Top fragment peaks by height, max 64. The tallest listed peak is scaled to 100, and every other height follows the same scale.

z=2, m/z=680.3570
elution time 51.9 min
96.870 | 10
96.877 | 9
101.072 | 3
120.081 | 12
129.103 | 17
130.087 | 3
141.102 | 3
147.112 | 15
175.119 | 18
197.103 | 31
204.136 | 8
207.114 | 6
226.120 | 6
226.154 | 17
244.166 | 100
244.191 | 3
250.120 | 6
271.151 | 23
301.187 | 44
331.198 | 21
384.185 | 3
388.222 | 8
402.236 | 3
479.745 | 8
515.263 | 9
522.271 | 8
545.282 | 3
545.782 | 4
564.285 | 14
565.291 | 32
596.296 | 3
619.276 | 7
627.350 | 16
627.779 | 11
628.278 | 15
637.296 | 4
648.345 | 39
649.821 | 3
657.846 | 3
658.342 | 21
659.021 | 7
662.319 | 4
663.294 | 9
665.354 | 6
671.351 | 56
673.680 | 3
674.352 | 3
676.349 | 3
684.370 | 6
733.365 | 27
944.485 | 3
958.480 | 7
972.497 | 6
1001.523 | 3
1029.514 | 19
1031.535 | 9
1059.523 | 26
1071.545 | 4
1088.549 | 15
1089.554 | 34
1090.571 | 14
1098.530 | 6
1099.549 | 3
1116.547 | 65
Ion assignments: 147.112 is y1 +K | 244.166 is y2 +P | 331.198 is y3 +S | 402.236 is y4 +A | 627.350 is y6 +PQ | 1089.554 is y10 | 545.282 is y10^2 | 271.151 is b2 +(+57.02)-GR | 733.365 is b6 | 958.480 is b8 +PQ | 479.745 is b8^2 | 1029.514 is b9 +A | 515.263 is b9^2 | 1116.547 is b10 +S | 129.103 is y1-18 | 130.087 is y1-17 | 226.154 is y2-18 | 1071.545 is y10-18 | 1098.530 is b10-18 | 1001.523 is a9 | 1088.549 is a10 | 671.351 is precursor-18^2 | 226.120 is internal PQ | 101.072 is Imm-Q | 545.782 is y10^2 13C
Potential peptides:
1. (+57.02)-GRPYTTPQASPK 45%
Measured neutral mass: 1358.699 Da

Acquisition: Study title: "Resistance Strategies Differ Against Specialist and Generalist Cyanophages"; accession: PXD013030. Conditions of this sample: organism: Synechococcus; treatment: cyanophage infection. Proteins were proteolysed with trypsin. Run on Q Exactive, fragmented with HCD.